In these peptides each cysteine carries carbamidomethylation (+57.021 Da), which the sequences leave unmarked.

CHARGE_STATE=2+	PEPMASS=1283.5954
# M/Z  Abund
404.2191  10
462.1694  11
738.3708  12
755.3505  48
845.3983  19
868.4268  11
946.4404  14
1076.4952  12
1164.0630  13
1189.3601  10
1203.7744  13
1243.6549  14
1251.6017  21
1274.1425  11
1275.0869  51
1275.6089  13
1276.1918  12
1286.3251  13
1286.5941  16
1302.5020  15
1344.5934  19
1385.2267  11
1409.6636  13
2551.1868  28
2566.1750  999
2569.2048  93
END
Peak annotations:
755.3505 → y6
868.4268 → y7
845.3983 → b7
946.4404 → b8
1409.6636 → y12-CH4SO
1076.4952 → b9-NH3
1251.6017 → precursor-CH4SO 2+
1275.0869 → precursor-NH3 2+
2566.1750 → precursor
Candidates: {"FPEELTQTFMSCNLITGM[Oxidation]FQR": 0.60}

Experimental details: Species: Mus musculus. Conditions of this sample: material: sperm from caudal epididymis; time: 8 weeks old; multiplexed genotypes: Tmem232 knockout and wild type. Digestion: trypsin. Note that the instrument was timsTOF Pro. Fragments with a clear isotope pattern were recalculated as singly charged ions.